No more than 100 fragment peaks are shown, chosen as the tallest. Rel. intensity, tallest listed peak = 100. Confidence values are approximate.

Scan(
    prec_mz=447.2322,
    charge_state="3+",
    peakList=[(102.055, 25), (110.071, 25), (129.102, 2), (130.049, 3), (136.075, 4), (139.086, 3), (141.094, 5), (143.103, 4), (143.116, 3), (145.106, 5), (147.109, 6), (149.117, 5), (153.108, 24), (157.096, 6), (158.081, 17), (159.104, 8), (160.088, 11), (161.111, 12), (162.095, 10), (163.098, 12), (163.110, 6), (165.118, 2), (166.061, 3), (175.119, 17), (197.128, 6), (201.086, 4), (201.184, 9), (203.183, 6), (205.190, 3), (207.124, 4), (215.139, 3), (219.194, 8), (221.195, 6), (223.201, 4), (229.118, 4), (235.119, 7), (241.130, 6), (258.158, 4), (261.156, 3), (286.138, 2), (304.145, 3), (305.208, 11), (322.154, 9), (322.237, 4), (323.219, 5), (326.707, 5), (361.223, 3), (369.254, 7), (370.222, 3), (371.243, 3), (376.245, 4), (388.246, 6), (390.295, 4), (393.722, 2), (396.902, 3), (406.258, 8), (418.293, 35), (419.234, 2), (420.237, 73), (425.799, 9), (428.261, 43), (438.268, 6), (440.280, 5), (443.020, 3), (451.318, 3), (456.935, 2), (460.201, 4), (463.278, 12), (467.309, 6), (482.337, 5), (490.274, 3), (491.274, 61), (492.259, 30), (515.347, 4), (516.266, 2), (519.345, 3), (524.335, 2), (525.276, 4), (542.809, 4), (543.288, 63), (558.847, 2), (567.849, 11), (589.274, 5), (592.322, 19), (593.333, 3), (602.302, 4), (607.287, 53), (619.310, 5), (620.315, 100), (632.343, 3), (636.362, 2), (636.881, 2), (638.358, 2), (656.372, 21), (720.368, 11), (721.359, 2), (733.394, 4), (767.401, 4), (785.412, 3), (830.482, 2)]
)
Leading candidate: [+304.2054]-DAEIDGLM[+15.9949]R
Probability: 99%
Elemental formula: C48[13C]7H94N15[15N]O20S
From protein: Aspartokinase (PHATRDRAFT_47956, B7G5H9)
Protein positions: 434-442
Protein's organism: Phaeodactylum tricornutum
Observed mass: 1338.675 Da
Order not fixed by the main ion series: G6-L7
Peak identities: 102.055 [immonium E], 175.119 [y1], 286.138 [int IDG], 304.145 [y5++], 322.154 [y2], 420.237 [b1], 428.261 [y4-CH4SO], 463.278 [a2], 491.274 [b2], 492.259 [y4], 543.288 [y5-CH4SO], 589.274 [y5-H2O], 592.322 [a3], 602.302 [b3-H2O], 607.287 [y5], 620.315 [b3], 656.372 [y6-CH4SO], 720.368 [y6], 733.394 [b4], 785.412 [y7-CH4SO]

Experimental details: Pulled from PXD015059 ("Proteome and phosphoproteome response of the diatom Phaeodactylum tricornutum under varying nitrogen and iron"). The analysed material came from Phaeodactylum tricornutum. Conditions of this sample: material: cells. Cleaved with trypsin. The mass spectrometer used for acquisition was LTQ Orbitrap Velos.